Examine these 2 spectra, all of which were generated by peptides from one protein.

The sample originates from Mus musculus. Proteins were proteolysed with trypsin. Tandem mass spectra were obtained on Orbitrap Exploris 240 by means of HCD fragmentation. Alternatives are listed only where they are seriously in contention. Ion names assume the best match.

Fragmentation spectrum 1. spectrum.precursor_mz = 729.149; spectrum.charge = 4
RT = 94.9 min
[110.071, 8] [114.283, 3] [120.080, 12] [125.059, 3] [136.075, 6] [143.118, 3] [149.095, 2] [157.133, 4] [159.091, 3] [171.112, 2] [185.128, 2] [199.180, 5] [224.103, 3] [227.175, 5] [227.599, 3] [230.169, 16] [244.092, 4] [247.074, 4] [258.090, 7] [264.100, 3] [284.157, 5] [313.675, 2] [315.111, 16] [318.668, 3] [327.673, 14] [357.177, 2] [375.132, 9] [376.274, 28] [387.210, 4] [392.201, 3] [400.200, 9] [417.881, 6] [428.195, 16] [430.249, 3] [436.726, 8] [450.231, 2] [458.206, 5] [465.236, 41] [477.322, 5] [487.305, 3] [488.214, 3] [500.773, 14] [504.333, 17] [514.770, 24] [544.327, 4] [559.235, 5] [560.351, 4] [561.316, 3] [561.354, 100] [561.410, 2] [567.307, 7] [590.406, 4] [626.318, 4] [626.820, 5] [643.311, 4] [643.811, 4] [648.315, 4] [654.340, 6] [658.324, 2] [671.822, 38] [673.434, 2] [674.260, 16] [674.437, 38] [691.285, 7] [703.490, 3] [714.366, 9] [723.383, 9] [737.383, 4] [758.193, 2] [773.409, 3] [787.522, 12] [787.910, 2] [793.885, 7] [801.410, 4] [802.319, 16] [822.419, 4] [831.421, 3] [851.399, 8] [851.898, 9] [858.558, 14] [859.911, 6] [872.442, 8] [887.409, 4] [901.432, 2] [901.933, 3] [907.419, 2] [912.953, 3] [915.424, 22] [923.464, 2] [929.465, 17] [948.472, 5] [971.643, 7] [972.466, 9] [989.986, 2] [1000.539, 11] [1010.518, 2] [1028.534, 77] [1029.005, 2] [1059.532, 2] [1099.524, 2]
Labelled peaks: Imm-H = 110.071, Imm-F = 120.080, int. GI-CO = 143.118, int. IA-CO = 157.133, int. GI = 171.112, int. IA = 185.128, int. LI-CO = 199.180, int. LI = 227.175, intact tag = 230.169, int. DQ = 244.092, int. MD = 247.074, int. PC[Carbamidomethyl] = 258.090, b3 2+ = 284.157, int. PC[Carbamidomethyl]G = 315.111, b4-H2O 2+ = 318.668, b4 2+ = 327.673, int. DQL = 357.177, int. MDQ = 375.132, y1 = 376.274, b5-H2O 2+ = 392.201, int. PC[Carbamidomethyl]GI = 428.195, b2 = 430.249, b6 2+ = 436.726, b7 2+ = 465.236, y2-NH3 = 487.305, int. IMDQ = 488.214, y2 = 504.333, b8 2+ = 514.770, y3-NH3 = 544.327, int. PC[Carbamidomethyl]GIM = 559.235, y3 = 561.354, b3 = 567.307, b10 2+ = 643.311, b10 2+ iso1 = 643.811, b4 = 654.340, b11 2+ = 671.822, int. PC[Carbamidomethyl]GIMD = 674.260, y4 = 674.437, a5 = 773.409, y5 = 787.522, b13 2+ = 793.885, b5 = 801.410, b14 2+ = 851.399, b14 2+ iso1 = 851.898, y6 = 858.558, b6 = 872.442, b15 2+ = 915.424, b7 = 929.465, y7 = 971.643, a8 = 1000.539, b8-H2O = 1010.518, b8 = 1028.534
Putative peptide: [TMT6plex]-AEHSFAGVPC[Carbamidomethyl]GIMDQLIALLGQK[TMT6plex]
Confidence: almost certain, 99%
Close rivals: nothing close

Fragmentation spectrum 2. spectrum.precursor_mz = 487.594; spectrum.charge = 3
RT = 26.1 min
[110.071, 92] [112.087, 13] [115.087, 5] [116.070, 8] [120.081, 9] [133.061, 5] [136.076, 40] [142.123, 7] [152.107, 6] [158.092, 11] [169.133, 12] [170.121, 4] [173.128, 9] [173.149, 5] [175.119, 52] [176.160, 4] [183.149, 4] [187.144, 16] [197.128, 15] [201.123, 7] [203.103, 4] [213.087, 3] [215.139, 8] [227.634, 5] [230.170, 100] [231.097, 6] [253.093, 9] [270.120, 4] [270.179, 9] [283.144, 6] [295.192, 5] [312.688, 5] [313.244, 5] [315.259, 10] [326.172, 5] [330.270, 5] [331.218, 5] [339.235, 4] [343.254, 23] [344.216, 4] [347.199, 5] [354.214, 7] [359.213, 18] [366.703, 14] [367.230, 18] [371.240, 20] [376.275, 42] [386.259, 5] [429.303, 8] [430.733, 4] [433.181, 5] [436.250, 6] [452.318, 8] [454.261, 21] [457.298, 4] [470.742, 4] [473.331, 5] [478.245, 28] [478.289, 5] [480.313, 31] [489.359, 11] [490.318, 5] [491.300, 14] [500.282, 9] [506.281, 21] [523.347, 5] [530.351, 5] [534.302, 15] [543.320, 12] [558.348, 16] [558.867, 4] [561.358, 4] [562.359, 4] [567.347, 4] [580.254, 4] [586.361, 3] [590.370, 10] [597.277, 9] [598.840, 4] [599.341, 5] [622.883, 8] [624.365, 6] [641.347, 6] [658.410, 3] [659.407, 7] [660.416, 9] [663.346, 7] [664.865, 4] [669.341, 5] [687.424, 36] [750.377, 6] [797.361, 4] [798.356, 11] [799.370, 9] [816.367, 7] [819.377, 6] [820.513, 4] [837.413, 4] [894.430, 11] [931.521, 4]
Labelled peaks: Imm-H = 110.071, Imm-R-NH3 = 112.087, Imm-Y = 136.076, y1-NH3 = 158.092, y1 = 175.119, b2 2+ = 227.634, intact tag = 230.170, b4 2+ = 312.688, a1 = 339.235, b5-H2O 2+ = 347.199, y3-NH3 = 354.214, b1 = 367.230, y3 = 371.240, b2-H2O = 436.250, b2 = 454.261, y4 = 534.302, b3 = 567.347, b4 = 624.365, y5 = 663.346, y6 = 750.377, y7 = 837.413, y8 = 894.430
Putative peptide: [TMT6plex]-HSLGSSEYPVR
Confidence: almost certain, 99%
Close rivals: nothing close

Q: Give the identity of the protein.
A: Galactokinase (Galk1, Q9R0N0).

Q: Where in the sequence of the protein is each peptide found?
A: AEHSFAGVPCGIMDQLIALLGQK (173-195), HSLGSSEYPVR (229-239).

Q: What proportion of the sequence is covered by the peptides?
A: The protein has 392 residues and they cover 34 of them (9%).